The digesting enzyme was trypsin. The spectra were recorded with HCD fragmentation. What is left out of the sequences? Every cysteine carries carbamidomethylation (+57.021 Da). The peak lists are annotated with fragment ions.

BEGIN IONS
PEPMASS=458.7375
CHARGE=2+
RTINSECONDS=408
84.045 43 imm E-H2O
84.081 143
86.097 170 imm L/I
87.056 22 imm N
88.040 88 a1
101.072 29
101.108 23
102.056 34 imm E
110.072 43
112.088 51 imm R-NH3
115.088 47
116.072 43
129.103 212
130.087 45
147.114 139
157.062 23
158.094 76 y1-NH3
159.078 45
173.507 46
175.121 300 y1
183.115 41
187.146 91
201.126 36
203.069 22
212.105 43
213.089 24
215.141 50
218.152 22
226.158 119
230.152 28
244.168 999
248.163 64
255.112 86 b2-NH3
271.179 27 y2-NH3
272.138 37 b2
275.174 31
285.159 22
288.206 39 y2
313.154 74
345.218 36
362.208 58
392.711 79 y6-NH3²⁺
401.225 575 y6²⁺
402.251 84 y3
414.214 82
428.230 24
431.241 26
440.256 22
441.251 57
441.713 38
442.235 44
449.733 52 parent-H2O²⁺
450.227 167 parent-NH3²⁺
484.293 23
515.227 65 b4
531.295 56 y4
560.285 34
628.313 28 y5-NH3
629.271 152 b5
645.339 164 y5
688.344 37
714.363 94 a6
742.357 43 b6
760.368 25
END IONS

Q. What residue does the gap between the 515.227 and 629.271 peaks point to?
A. Measured gap 114.044 versus residue mass 114.043: a match to asparagine (N).

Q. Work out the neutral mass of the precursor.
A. Multiplying (m/z − 1.00728) by 2 gives a neutral mass of 915.460 Da.

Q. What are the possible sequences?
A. DRNENIR
Est. probability: 99%